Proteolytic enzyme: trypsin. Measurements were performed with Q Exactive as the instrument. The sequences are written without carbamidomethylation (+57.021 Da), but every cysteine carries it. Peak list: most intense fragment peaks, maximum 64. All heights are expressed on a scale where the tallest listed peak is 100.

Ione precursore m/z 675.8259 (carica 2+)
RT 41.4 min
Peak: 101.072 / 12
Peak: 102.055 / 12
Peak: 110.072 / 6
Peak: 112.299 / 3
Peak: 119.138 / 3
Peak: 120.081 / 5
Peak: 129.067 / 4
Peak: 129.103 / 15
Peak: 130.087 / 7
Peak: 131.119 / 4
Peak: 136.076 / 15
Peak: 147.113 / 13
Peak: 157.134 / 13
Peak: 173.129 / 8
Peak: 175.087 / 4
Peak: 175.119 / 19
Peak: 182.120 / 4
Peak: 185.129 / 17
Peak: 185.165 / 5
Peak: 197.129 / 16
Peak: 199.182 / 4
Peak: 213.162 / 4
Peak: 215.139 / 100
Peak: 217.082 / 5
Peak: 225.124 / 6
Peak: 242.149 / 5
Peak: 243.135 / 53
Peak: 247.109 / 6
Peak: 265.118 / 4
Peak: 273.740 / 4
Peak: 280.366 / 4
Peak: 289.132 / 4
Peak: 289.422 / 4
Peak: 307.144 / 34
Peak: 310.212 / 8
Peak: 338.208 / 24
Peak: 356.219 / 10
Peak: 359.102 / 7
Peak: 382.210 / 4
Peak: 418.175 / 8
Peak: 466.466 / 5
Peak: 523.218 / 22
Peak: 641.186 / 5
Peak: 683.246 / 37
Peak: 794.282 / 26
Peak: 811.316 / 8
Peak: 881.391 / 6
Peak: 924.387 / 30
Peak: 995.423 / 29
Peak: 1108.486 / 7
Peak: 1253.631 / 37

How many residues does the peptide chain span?
11 amino acid residues.

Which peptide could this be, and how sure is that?
ELIALQCSECK [99%]

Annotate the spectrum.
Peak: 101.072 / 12 [imm(Q)]
Peak: 102.055 / 12 [a1]
Peak: 110.072 / 6 [n/a]
Peak: 112.299 / 3 [n/a]
Peak: 119.138 / 3 [n/a]
Peak: 120.081 / 5 [n/a]
Peak: 129.067 / 4 [n/a]
Peak: 129.103 / 15 [y1-H2O]
Peak: 130.087 / 7 [y1-NH3]
Peak: 131.119 / 4 [n/a]
Peak: 136.076 / 15 [n/a]
Peak: 147.113 / 13 [y1]
Peak: 157.134 / 13 [IA-CO internal]
Peak: 173.129 / 8 [n/a]
Peak: 175.087 / 4 [n/a]
Peak: 175.119 / 19 [n/a]
Peak: 182.120 / 4 [n/a]
Peak: 185.129 / 17 [IA internal]
Peak: 185.165 / 5 [n/a]
Peak: 197.129 / 16 [n/a]
Peak: 199.182 / 4 [n/a]
Peak: 213.162 / 4 [n/a]
Peak: 215.139 / 100 [a2]
Peak: 217.082 / 5 [SE internal]
Peak: 225.124 / 6 [b2-H2O]
Peak: 242.149 / 5 [LQ internal]
Peak: 243.135 / 53 [b2]
Peak: 247.109 / 6 [n/a]
Peak: 265.118 / 4 [n/a]
Peak: 273.740 / 4 [n/a]
Peak: 280.366 / 4 [n/a]
Peak: 289.132 / 4 [y2-H2O]
Peak: 289.422 / 4 [n/a]
Peak: 307.144 / 34 [y2]
Peak: 310.212 / 8 [n/a]
Peak: 338.208 / 24 [b3-H2O]
Peak: 356.219 / 10 [b3]
Peak: 359.102 / 7 [n/a]
Peak: 382.210 / 4 [n/a]
Peak: 418.175 / 8 [y3-H2O]
Peak: 466.466 / 5 [n/a]
Peak: 523.218 / 22 [y4]
Peak: 641.186 / 5 [n/a]
Peak: 683.246 / 37 [y5]
Peak: 794.282 / 26 [y6-NH3]
Peak: 811.316 / 8 [y6]
Peak: 881.391 / 6 [n/a]
Peak: 924.387 / 30 [y7]
Peak: 995.423 / 29 [y8]
Peak: 1108.486 / 7 [n/a]
Peak: 1253.631 / 37 [n/a]

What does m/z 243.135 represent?
The signal at m/z 243.135 corresponds to b2, namely the first 2 residues (EL), charge 1+.

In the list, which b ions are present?
b2 and b3.